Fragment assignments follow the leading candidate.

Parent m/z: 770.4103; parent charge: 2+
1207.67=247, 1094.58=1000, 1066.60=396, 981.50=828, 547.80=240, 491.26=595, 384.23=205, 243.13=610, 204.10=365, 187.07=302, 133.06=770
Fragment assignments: 133.06 -> y1 +N | 204.10 -> y2 +A | 384.23 -> b3 +QRV | 981.50 -> b9 | 491.26 -> b9^2 | 1094.58 -> b10 +I | 547.80 -> b10^2 | 1207.67 -> b11 +I | 187.07 -> y2-17 | 1066.60 -> a10 | 243.13 -> internal-IE
Top candidate: QRVPLSDNAIIEAN
Estimated probability: 0.90
Molecular formula: C65H110N20O23
Mass error: +0.5 ppm
Bond coverage: 6 of 13
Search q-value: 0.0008

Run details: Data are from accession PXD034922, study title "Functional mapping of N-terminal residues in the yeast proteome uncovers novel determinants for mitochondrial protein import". Sample species: Saccharomyces cerevisiae. Sample conditions: strain: BY4741; material: cells; genotype: MAK3-protein A tagged; treatment: bait Mak3p (NatC); extract: IgG affinity purification of translating ribosomes (sel-TRAP). Proteins were digested with trypsin. The peptide ions were fragmented by HCD; the mass spectrometer was Q Exactive.